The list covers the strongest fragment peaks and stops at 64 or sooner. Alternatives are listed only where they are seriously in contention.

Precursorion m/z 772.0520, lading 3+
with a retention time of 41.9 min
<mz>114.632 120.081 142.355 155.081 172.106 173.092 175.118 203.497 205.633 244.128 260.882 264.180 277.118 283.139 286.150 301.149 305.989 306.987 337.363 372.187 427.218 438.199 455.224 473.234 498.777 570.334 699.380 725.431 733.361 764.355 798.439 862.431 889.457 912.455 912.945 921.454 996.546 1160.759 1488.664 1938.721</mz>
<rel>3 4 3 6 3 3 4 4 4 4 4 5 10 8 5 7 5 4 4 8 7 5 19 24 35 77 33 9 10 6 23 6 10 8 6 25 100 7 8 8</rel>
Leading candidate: ATQATPSGLGTEGM(ox)PTVEPGLQR (90%)
Formula: C96H160N28O36S | Theoretical neutral mass: 2313.1271 Da | Source protein: Putative RNA-binding protein 15B (RBM15B, Q8NDT2) | Location: 796-818 | Species: Homo sapiens | Order not fixed by the main ion series: A1-T2, P6-M14, P15-T16, P19-Q22
Peak labels: {"y9": 996.546, "y5": 570.334, "y9++": 498.777, "y6": 699.380, "y18++": 921.454, "b5": 473.234, "y7": 798.439, "b5-H2O": 455.224, "y18-CH4SO++": 889.457, "b4": 372.187, "b3-H2O": 283.139, "y18-H2O++": 912.455, "b3": 301.149, "PTVE internal": 427.218, "y18-NH3++": 912.945, "b2-H2O": 155.081, "y2-NH3": 286.150, "y1": 175.118, "b2": 173.092}

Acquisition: Organism(s): Homo sapiens. Fragmented using HCD.